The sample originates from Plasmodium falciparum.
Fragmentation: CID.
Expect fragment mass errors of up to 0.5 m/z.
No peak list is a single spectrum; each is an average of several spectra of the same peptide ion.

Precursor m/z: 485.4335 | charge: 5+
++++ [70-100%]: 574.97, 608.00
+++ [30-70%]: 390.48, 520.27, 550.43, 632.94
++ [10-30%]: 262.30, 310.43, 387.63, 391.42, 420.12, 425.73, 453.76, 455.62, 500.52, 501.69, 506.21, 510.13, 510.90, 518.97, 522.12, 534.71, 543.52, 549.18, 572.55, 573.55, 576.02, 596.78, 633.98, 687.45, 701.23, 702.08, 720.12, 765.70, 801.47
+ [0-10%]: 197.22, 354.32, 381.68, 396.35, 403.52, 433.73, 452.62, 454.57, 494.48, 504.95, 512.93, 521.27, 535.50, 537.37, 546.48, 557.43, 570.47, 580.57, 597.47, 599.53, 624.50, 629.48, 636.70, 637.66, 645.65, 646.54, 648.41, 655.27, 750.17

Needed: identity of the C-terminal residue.
Arginine (R)

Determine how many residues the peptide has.
20 residues long.

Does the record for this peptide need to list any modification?
Reportable modification: yes; phosphorylation on T5.

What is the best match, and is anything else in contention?
KLRGT[Phospho]ADVTHDLQEMKEESR 85% or KLRGTADVT[Phospho]HDLQEMKEESR 15%

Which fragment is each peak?
y10^2 632.94, y6^2 390.48, y4 520.27, y2 262.30, y13^2 801.47, b6^2 354.32, y5 648.41, b10^2 580.57, b12-H3PO4^2 645.65, y4 iso1 521.27